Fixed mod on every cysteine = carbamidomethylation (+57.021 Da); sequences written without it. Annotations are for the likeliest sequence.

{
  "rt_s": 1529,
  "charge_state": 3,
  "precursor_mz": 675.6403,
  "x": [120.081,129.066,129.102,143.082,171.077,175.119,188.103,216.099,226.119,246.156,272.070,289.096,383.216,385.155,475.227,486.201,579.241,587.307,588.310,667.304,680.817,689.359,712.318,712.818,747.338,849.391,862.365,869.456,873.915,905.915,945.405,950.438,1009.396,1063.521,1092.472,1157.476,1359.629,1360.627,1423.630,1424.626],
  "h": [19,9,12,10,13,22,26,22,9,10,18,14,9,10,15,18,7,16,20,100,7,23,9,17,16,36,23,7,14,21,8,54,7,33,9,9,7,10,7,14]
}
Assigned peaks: imm(F) at 120.081 | y1 at 175.119 | a2 at 188.103 | b2 at 216.099 | y2 at 246.156 | y3 at 383.216 | y5 at 587.307 | y12 2+ at 712.318 | y6 at 747.338 | y7 at 862.365 | b9 at 869.456 | y8-CH4SO at 945.405 | y8 at 1009.396 | y9-CH4SO at 1092.472 | y12-CH4SO at 1359.629 | y12-CH4SO iso1 at 1360.627 | y12 at 1423.630
Best match: NTGSNKPAVFM(ox)DCGFHAR 99%
Error: -0.1 ppm; Explained intensity: 32%; Bond coverage: 10 of 17; Source protein: Carboxypeptidase B (cpb1, F1QJN9); Protein's organism: Danio rerio

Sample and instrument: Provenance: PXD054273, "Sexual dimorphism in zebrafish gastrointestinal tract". Sample species: Danio rerio. Experimental condition: material: gastrointestinal tract. The digestion used trypsin. The spectra come from Q Exactive HF, and fragmentation was by HCD.